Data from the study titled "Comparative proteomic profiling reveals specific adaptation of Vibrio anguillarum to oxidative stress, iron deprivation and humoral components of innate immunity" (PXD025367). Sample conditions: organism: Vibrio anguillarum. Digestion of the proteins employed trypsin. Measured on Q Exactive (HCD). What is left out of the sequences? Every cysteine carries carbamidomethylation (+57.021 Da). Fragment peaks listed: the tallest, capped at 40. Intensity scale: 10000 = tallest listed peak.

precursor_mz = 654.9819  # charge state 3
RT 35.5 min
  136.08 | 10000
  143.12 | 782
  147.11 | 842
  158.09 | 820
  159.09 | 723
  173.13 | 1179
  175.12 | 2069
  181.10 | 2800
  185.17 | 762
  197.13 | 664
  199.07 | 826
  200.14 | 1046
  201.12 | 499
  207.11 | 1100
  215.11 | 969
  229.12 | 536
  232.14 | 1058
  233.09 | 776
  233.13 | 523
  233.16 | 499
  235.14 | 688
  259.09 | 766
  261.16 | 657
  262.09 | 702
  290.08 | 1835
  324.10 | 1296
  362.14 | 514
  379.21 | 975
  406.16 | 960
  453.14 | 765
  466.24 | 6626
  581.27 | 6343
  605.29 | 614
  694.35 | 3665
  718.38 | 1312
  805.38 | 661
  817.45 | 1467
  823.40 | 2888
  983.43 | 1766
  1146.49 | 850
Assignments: Imm-Y at 136.08, y1-NH3 at 158.09, y1 at 175.12, b2 at 200.14, ID-CO internal at 201.12, y2-NH3 at 215.11, ID internal at 229.12, y2 at 232.14, FL-CO internal at 233.16, EE internal at 259.09, FL internal at 261.16, CE-CO internal at 262.09, CE internal at 290.08, YC internal at 324.10, y3 at 379.21, EEF internal at 406.16, YCE internal at 453.14, y4 at 466.24, y5 at 581.27, b5 at 605.29, y6 at 694.35, b6 at 718.38, y7-H2O at 805.38, b7 at 817.45, y7 at 823.40, y8 at 983.43, y9 at 1146.49
Match: AKEEFLVYCEIDSFGR (confidence 0.99)
Error: +2.3 ppm
Share of listed intensity explained: 81%
Backbone bonds with an ion: 12 of 15
Precursor neutral mass: 1961.924 Da